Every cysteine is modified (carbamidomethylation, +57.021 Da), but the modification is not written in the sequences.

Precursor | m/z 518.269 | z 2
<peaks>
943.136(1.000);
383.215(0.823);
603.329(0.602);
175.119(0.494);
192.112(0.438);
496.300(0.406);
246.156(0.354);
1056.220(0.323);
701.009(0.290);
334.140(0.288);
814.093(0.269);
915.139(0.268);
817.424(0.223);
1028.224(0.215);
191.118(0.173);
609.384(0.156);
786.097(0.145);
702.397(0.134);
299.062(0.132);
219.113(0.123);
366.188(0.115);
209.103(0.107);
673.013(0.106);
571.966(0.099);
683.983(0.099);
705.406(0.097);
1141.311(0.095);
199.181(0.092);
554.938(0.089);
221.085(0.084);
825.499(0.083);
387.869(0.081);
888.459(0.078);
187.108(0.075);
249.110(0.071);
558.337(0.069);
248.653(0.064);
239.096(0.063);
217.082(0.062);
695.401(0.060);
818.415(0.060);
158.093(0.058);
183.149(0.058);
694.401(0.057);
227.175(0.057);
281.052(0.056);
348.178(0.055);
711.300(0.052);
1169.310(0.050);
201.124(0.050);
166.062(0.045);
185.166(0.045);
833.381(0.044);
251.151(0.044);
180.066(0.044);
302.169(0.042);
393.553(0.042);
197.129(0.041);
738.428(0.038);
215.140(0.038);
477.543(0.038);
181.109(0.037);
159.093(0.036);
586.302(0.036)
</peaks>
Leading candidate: FADVPMLSR (confident, 99%)
PTMs: none
Monoisotopic mass: 1034.5219 Da
Intensity explained: 23%
Bond coverage: 5 of 8
Neutral mass: 1034.523 Da
Assignments:
<peaks>
943.136(1.000) ?;
383.215(0.823) ?;
603.329(0.602) y5;
175.119(0.494) y1;
192.112(0.438) ?;
496.300(0.406) ?;
246.156(0.354) ?;
1056.220(0.323) ?;
701.009(0.290) ?;
334.140(0.288) b3;
814.093(0.269) ?;
915.139(0.268) ?;
817.424(0.223) y7;
1028.224(0.215) ?;
191.118(0.173) a2;
609.384(0.156) ?;
786.097(0.145) ?;
702.397(0.134) y6;
299.062(0.132) ?;
219.113(0.123) b2;
366.188(0.115) ?;
209.103(0.107) ?;
673.013(0.106) ?;
571.966(0.099) ?;
683.983(0.099) ?;
705.406(0.097) ?;
1141.311(0.095) ?;
199.181(0.092) ?;
554.938(0.089) ?;
221.085(0.084) ?;
825.499(0.083) ?;
387.869(0.081) ?;
888.459(0.078) y8;
187.108(0.075) ?;
249.110(0.071) ?;
558.337(0.069) ?;
248.653(0.064) ?;
239.096(0.063) ?;
217.082(0.062) ?;
695.401(0.060) ?;
818.415(0.060) ?;
158.093(0.058) y1-NH3;
183.149(0.058) ?;
694.401(0.057) ?;
227.175(0.057) ?;
281.052(0.056) ?;
348.178(0.055) ?;
711.300(0.052) ?;
1169.310(0.050) ?;
201.124(0.050) ?;
166.062(0.045) ?;
185.166(0.045) ?;
833.381(0.044) ?;
251.151(0.044) ?;
180.066(0.044) ?;
302.169(0.042) y5++;
393.553(0.042) ?;
197.129(0.041) ?;
738.428(0.038) ?;
215.140(0.038) ?;
477.543(0.038) ?;
181.109(0.037) ?;
159.093(0.036) ?;
586.302(0.036) y5-NH3
</peaks>

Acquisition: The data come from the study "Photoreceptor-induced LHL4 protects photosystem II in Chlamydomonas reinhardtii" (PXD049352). This one is from Chlamydomonas reinhardtii. The proteins underwent trypsin digestion. Mass spectrometer used: Orbitrap Exploris 480.